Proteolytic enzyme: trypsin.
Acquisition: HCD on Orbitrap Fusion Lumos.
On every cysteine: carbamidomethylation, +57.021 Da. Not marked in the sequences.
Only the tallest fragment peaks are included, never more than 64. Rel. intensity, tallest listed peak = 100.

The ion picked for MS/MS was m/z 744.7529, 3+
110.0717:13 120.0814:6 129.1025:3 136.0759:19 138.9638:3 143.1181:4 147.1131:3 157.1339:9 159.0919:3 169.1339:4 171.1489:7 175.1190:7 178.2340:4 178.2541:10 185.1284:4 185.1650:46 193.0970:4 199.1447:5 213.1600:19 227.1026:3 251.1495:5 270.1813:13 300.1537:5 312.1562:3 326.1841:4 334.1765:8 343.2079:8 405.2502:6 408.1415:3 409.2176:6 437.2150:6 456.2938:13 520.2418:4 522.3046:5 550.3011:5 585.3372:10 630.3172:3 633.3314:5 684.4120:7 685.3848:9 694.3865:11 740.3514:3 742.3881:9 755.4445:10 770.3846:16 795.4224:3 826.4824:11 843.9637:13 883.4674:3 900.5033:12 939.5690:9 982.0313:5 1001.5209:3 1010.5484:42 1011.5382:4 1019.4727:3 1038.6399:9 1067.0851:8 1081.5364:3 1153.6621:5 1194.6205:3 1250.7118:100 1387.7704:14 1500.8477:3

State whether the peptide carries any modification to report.
The answer is no.

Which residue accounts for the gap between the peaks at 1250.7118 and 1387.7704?
Peak-to-peak difference 137.0586; matches histidine (H), residue mass 137.0589.

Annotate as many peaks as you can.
[(175.12, "y1+"), (343.21, "y3+"), (456.29, "y4+"), (585.34, "y5+"), (684.41, "y6+"), (755.44, "y7+"), (826.48, "y8+"), (939.57, "y9+"), (1038.64, "y10+"), (1153.66, "y11+"), (1250.71, "y12+"), (1387.77, "y13+"), (694.39, "y13++"), (1500.85, "y14+"), (843.96, "y16++"), (900.50, "y17++"), (982.03, "y18++"), (1010.55, "y19++"), (1067.09, "y20++"), (213.16, "b2+"), (270.18, "b3+"), (1194.62, "b11+"), (326.18, "y3-NH3+"), (685.38, "y13-H2O++"), (185.17, "a2+"), (157.13, "int LA-CO"), (185.13, "int LA"), (251.15, "int LH"), (300.15, "int LGE"), (312.16, "int PDV"), (334.18, "int LGY"), (437.22, "int GELH"), (110.07, "imm H"), (136.08, "imm Y")]

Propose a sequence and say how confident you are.
VLGYLGELHPDVLAAVELPAR
Confidence: 99%
Also possible: -

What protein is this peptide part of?
Phenylalanine--tRNA ligase beta subunit (pheT, Q2RHN8), residues 664 to 684 (not unique: other genes encoding it, 1).